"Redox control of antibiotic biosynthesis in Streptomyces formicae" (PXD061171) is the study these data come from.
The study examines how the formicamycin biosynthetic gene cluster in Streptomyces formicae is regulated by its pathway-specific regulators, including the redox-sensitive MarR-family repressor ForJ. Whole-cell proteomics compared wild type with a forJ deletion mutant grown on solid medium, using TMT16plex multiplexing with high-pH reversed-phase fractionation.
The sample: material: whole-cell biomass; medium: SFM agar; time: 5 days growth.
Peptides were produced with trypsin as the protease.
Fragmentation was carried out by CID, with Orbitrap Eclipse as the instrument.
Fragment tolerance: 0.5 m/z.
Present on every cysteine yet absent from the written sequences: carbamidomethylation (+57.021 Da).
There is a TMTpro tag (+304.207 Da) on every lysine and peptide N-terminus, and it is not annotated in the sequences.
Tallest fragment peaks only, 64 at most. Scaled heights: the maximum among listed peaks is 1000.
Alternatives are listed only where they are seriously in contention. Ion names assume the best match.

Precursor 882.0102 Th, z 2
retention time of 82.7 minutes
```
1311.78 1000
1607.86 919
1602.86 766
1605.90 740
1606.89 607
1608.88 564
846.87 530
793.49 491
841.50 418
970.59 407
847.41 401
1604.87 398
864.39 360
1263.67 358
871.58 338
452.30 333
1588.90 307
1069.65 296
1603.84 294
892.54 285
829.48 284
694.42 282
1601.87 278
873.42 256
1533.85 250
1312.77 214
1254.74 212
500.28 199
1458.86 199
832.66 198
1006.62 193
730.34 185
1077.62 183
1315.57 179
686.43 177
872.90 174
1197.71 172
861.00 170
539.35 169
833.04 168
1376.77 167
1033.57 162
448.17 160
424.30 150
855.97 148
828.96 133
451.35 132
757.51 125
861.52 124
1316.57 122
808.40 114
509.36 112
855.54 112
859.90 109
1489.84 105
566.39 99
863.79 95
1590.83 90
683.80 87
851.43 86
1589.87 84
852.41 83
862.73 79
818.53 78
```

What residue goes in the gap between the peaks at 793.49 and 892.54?
Taking the difference yields 99.05, in agreement with valine (V), residue mass 99.07.

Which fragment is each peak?
424.30 is a1 | 452.30 is b1 | 500.28 is y4 | 509.36 is b2 | 566.39 is b3 | 686.43 is y6 | 694.42 is b4 | 757.51 is y7 | 793.49 is b5 | 871.58 is y8 | 872.90 is p-H2O++ | 892.54 is b6 | 970.59 is y9 | 1006.62 is b7 | 1069.65 is y10 | 1077.62 is b8 | 1197.71 is y11 | 1254.74 is y12 | 1263.67 is b10 | 1311.78 is y13 | 1312.77 is y13 13C | 1376.77 is b11 | 1489.84 is b12 | 1588.90 is b13 | 1589.87 is b13 13C

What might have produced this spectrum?
FGGQVVNAGEILVR (0.99)

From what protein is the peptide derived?
Large ribosomal subunit protein bL27 (rpmA, A0A291Q7G5), residues 26 to 39.

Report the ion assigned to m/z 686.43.
m/z 686.43 corresponds to y6, i.e. the last 6 residues (GEILVR), charge 1+.

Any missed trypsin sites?
It has none.

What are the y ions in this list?
y4, y6, y7, y8, y9, y10, y11, y12 and y13.